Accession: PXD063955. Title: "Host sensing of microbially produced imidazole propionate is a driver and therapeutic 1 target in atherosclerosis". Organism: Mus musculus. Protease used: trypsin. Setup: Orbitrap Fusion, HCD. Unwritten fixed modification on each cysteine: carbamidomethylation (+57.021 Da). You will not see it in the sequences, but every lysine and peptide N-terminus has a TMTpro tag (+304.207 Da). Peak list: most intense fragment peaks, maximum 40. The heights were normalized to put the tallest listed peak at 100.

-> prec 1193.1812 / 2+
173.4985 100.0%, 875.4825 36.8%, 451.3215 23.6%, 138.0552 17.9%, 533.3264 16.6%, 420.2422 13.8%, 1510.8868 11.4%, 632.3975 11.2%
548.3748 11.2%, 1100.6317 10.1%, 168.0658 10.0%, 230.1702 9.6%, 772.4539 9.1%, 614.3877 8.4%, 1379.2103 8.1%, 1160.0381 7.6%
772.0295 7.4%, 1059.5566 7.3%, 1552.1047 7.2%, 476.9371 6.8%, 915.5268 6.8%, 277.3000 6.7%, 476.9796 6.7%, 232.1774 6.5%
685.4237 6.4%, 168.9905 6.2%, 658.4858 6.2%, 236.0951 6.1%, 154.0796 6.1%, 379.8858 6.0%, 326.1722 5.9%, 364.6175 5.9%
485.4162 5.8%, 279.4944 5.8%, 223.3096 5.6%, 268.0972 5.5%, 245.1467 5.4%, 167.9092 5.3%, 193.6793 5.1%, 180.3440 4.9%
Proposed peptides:
  DLVQDPSLLGGTISAYK	99%
Molecular formula: C95[13C]14H179N21[15N]4O33
Precursor mass error: +1.3 ppm
Explained intensity: 34%
Backbone bonds with an ion: 10 of 16
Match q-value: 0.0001
Residues the ladder does not order: Q4-D5, P6-S7, G10-I13
Peak annotations:
420.2422 b1
451.3215 y1
533.3264 b2
614.3877 y2
632.3975 b3
685.4237 y3
772.4539 y4
875.4825 b5
1059.5566 b7
1100.6317 y8
1510.8868 y12